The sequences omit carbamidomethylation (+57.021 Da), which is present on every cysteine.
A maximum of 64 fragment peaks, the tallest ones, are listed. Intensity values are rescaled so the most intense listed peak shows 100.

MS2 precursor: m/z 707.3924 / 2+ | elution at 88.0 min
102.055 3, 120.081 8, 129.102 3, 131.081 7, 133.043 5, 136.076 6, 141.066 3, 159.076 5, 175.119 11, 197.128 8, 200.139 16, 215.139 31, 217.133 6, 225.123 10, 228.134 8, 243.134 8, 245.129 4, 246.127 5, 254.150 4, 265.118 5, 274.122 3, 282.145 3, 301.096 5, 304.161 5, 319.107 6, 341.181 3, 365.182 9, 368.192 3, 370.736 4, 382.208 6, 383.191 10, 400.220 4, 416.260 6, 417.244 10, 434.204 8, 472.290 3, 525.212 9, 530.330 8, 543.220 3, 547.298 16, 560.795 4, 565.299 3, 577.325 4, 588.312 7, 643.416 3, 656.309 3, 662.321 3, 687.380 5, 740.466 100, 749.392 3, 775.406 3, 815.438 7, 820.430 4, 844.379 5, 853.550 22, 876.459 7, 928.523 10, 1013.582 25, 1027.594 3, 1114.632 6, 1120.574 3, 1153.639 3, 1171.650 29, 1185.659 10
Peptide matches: {"ELGTCLPLLLER": 0.99}
Modified residues: only the fixed ones; Precursor error: +0.4 ppm; Cleavages seen: 10 of 11; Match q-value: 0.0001; Precursor neutral mass: 1412.770 Da
What each peak is:
102.055 3 (a1), 120.081 8 (unknown), 129.102 3 (unknown), 131.081 7 (internal GT-28), 133.043 5 (Imm-C(cam)), 136.076 6 (unknown), 141.066 3 (internal GT-18), 159.076 5 (internal GT), 175.119 11 (y1), 197.128 8 (unknown), 200.139 16 (unknown), 215.139 31 (a2), 217.133 6 (unknown), 225.123 10 (b2-18), 228.134 8 (unknown), 243.134 8 (b2), 245.129 4 (unknown), 246.127 5 (internal CL-28), 254.150 4 (unknown), 265.118 5 (unknown), 274.122 3 (internal CL), 282.145 3 (b3-18), 301.096 5 (internal GTC-18), 304.161 5 (y2), 319.107 6 (internal GTC), 341.181 3 (unknown), 365.182 9 (unknown), 368.192 3 (unknown), 370.736 4 (y6^2+), 382.208 6 (unknown), 383.191 10 (b4-18), 400.220 4 (y3-17), 416.260 6 (unknown), 417.244 10 (y3), 434.204 8 (unknown), 472.290 3 (unknown), 525.212 9 (unknown), 530.330 8 (y4), 543.220 3 (b5-18), 547.298 16 (unknown), 560.795 4 (unknown), 565.299 3 (unknown), 577.325 4 (y10-18^2+), 588.312 7 (unknown), 643.416 3 (y5), 656.309 3 (b6-18), 662.321 3 (unknown), 687.380 5 (unknown), 740.466 100 (y6), 749.392 3 (unknown), 775.406 3 (unknown), 815.438 7 (unknown), 820.430 4 (unknown), 844.379 5 (unknown), 853.550 22 (y7), 876.459 7 (unknown), 928.523 10 (unknown), 1013.582 25 (y8), 1027.594 3 (unknown), 1114.632 6 (y9), 1120.574 3 (unknown), 1153.639 3 (y10-18), 1171.650 29 (y10), 1185.659 10 (unknown)
Likely interfering peptide: EYPFTLDPFQR (2+, m/z 706.85): 547.298: y4; 662.321: y5; 775.406: y6; 876.459: y7; 1120.574: y9

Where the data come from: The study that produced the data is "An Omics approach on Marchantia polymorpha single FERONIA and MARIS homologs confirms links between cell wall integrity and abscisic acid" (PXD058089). Derived from Marchantia polymorpha. Proteins were digested with trypsin. Note that the data were acquired on Q Exactive Plus with HCD fragmentation.